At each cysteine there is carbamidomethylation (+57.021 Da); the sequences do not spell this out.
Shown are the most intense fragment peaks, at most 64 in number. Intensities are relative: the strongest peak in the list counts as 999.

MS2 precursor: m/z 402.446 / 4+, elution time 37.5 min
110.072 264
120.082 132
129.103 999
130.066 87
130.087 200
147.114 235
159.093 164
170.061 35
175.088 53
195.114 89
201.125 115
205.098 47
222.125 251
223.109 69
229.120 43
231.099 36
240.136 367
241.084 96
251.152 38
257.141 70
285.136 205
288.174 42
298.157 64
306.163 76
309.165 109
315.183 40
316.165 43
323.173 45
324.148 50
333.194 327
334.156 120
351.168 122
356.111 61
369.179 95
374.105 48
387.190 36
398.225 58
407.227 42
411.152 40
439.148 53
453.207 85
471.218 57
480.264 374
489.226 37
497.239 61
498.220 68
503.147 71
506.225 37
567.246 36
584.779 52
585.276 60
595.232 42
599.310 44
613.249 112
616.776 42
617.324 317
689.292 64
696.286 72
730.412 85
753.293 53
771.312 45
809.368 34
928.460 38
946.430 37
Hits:
1) VEKEEDM(ox)IHFWK (secure, 99%)
Modifications: oxidation on M7
Matched intensity: 53%
Backbone bonds with an ion: 6 of 11
Protein match: NMDA receptor synaptonuclear signaling and neuronal migration factor (NSMF, Q6X4W1)
Species: Homo sapiens
Measured neutral mass: 1605.755 Da
Matched peaks: 110.072 is H immonium; 120.082 is F immonium; 129.103 is y1-H2O; 130.087 is y1-NH3; 147.114 is y1; 159.093 is W immonium; 201.125 is a2; 229.120 is b2; 309.165 is y4^2; 315.183 is y2-H2O; 316.165 is y2-NH3; 333.194 is y2; 369.179 is internal EKE-H2O; 387.190 is internal EKE; 471.218 is internal HFW; 480.264 is y3; 599.310 is y4-H2O; 616.776 is y9-H2O^2; 617.324 is y4; 730.412 is y5

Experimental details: The sample comes from Homo sapiens. The peptides come from proteins digested with trypsin. Fragmentation | HCD.